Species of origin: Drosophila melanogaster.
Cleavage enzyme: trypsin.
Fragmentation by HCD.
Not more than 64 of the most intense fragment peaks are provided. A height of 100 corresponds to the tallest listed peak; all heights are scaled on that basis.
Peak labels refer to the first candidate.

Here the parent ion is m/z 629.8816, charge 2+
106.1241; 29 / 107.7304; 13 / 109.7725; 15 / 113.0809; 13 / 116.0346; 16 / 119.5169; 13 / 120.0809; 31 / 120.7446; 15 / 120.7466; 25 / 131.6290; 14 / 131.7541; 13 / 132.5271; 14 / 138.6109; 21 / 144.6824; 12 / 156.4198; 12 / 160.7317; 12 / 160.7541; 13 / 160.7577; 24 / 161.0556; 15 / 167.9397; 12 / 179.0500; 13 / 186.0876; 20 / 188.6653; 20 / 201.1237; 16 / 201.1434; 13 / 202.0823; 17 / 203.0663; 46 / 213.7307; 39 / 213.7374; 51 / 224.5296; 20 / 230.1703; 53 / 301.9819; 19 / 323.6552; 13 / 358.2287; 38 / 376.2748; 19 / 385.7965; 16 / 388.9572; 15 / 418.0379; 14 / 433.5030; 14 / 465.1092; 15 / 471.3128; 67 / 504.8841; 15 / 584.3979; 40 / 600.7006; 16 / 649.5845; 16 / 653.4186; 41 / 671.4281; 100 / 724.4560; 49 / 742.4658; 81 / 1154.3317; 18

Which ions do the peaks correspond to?
ion	m/z
b1	358.2287
b2	471.3128
b3	584.3979
b4	671.4281
b5	742.4658
y2-H2O	202.0823
y2-NH3	203.0663
b4-H2O	653.4186
b5-H2O	724.4560
whole tag	230.1703

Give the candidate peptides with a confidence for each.
(tmt)-QLLSAIIANS
Confidence in the match: 95%

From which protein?
LP07472p (SKI3, Q6NNB2), residues 1224 to 1233; the same sequence is also encoded elsewhere (other genes: 1).